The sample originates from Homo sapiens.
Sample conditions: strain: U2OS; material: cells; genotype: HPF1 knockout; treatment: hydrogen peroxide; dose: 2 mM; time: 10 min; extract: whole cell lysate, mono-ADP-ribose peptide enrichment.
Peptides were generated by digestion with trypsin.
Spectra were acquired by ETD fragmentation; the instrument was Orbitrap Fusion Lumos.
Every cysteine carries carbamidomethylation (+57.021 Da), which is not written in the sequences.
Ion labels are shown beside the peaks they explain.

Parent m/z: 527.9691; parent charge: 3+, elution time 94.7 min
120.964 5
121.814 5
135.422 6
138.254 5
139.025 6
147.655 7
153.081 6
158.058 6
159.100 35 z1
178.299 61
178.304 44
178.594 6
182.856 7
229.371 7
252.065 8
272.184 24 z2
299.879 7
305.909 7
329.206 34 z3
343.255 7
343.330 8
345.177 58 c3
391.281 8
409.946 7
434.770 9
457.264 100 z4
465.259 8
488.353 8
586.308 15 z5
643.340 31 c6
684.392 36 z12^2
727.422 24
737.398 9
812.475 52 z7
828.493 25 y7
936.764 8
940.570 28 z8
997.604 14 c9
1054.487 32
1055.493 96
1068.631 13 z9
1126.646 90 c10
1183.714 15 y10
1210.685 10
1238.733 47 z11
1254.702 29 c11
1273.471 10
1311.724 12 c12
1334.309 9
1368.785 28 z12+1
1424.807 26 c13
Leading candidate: TPEAVQKLLEQGLR
Est. probability: 0.99
Modified residues: none | Theoretical neutral mass: 1580.8886 Da | Precursor mass error: -2.0 ppm | Bond coverage: 10 of 13 | Source protein: Fatty acid synthase (FASN, P49327) | Species: Homo sapiens | Precursor neutral mass: 1580.885 Da | Residues the ladder does not order: T1-P2, A4-V5